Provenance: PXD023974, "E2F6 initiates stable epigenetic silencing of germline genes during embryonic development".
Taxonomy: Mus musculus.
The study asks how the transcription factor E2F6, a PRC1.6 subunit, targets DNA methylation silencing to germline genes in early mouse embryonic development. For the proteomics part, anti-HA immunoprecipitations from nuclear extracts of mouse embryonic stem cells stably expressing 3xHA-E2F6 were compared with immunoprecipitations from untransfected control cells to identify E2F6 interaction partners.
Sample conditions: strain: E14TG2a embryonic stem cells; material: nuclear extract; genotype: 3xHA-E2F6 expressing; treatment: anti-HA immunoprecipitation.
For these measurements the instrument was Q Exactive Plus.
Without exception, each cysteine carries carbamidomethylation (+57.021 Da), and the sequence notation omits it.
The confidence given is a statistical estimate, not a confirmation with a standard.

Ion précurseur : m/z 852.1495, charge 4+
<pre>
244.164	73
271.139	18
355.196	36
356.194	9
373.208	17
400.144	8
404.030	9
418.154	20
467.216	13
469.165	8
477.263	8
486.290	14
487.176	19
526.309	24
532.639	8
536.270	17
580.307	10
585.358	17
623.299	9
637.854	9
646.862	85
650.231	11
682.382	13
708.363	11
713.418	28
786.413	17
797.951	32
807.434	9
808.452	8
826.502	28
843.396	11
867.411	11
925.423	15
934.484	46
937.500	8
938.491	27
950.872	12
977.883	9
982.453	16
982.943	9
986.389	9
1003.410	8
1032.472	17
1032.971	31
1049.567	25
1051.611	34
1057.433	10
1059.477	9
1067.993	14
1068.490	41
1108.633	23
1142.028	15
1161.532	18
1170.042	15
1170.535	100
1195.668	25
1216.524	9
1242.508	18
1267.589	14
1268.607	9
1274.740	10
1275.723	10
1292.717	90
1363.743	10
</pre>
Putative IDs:
1) DSNTSYTETKDPSCGQEAAAPSGPQLQVLEPK - 99%
Molecular formula: C142H225N39O56S; Monoisotopic mass: 3404.5678 Da; Precursor mass error: +0.3 ppm; Cleavages seen: 15 of 31; Source protein: Apoptotic chromatin condensation inducer in the nucleus (Acin1, Q9JIX8); Species: Mus musculus; Residues whose order the peaks leave open: D1-T4, S5-D11, P12-E17, P24-Q25, P31-K32
Fragment matches: 244.164 y2; 355.196 y3-H2O; 356.194 y3-H2O iso1; 373.208 y3; 400.144 b4-H2O; 418.154 b4; 486.290 y4; 487.176 b5-H2O; 526.309 y9 2+; 580.307 int. PSGPQL; 585.358 y5; 637.854 y12-H2O 2+; 646.862 y12 2+; 682.382 y13 2+; 713.418 y6; 826.502 y7; 950.872 b17 2+; 977.883 b18-NH3 2+; 986.389 b18 2+; 1051.611 y9; 1057.433 b20 2+; 1108.633 y10; 1195.668 y11; 1242.508 b11; 1292.717 y12; 1363.743 y13